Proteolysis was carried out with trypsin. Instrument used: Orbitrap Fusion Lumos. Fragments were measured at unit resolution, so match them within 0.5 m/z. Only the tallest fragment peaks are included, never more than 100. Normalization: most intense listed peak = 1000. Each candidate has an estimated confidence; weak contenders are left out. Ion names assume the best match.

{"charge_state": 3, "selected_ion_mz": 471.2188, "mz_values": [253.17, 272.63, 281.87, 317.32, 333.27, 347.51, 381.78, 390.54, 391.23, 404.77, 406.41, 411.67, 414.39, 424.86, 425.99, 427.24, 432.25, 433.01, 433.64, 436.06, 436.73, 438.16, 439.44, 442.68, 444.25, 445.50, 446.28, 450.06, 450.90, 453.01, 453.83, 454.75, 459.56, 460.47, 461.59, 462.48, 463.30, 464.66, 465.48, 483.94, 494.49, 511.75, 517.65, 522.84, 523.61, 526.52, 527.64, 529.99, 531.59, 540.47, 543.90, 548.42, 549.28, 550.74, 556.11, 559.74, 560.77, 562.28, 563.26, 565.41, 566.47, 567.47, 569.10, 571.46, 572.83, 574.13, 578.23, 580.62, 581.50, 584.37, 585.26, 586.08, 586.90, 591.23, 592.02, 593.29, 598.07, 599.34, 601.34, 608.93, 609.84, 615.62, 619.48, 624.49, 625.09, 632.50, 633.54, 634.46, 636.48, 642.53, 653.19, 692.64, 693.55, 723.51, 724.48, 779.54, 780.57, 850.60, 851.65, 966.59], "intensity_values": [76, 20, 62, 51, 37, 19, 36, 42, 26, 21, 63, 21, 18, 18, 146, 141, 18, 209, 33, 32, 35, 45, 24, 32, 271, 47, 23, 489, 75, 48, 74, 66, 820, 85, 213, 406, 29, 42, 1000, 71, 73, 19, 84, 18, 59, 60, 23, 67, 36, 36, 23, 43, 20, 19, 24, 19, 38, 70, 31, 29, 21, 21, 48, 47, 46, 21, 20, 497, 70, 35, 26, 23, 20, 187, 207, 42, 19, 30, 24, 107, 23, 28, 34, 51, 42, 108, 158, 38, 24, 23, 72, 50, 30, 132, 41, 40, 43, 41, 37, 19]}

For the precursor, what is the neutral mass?
Using (m/z − 1.00728) × 3, the mass is 1410.635 Da.

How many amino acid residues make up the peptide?
Residue count: 12.

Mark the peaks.
- y(3) +GEK, 333.27
- y(5) +WI, 632.50
- y(6) +M[Oxidation], 779.54
- y(7) +A, 850.60
- y(7)^2, 425.99
- y(10)^2 +TAH, 580.62
- y(11)^3 +H, 433.01
- b(2) +DH, 253.17
- b(5) +TAH, 562.28
- b(11)^2 or b(6), 633.54
- precursor-H2O^3, 465.48
- b(5) M+1, 563.26

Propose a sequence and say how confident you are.
DHTAHAM[Oxidation]WIGEK (secure)